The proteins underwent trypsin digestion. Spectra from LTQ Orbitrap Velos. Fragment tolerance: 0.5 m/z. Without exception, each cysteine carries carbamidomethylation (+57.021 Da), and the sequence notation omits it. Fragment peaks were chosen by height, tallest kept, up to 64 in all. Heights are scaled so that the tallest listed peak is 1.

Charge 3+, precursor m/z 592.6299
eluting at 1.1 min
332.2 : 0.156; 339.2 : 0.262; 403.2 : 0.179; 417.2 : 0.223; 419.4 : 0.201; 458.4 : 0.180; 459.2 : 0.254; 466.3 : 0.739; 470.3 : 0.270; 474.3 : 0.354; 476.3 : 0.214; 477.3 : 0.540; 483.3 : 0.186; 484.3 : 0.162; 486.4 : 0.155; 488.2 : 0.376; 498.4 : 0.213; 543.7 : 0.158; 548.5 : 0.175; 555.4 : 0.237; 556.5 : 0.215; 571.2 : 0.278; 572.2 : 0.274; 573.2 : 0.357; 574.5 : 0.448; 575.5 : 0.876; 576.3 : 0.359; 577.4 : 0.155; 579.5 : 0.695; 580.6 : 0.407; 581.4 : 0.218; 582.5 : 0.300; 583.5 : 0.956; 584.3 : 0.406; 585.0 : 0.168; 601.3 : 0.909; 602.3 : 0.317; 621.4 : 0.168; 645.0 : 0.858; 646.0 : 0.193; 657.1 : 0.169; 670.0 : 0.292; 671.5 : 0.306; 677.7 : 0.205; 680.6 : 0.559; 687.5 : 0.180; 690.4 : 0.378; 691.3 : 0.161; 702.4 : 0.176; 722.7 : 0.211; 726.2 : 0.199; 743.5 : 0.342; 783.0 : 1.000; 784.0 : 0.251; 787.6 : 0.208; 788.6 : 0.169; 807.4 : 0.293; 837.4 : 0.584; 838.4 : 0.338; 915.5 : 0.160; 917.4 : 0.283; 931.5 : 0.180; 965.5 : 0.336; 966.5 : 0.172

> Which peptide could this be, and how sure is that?
#1 SDDVALPLQFTDAAANK: 99%

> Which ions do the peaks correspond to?
b6 601.3, y12++ 645.0, y8 837.4, y13++ 680.6, y7 690.4, b5 488.2, y5 474.3, y8 iso1 838.4, y9 965.5, b6 iso1 602.3, b9++ or b5-H2O 470.3, b4 417.2, y15++ 787.6, y8++ 419.4, y9++ 483.3, b13++ 687.5, y4 403.2, y9 iso1 966.5, y7 iso1 691.3, y3 332.2

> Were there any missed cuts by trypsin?
None present.

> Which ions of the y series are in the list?
y3, y4, y5, y7, y8, y9, y12, y13 and y15.

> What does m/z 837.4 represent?
Peak m/z 837.4 -> y8: the last 8 residues (FTDAAANK), charge 1+.

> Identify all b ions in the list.
b4, b5, b6 and b13.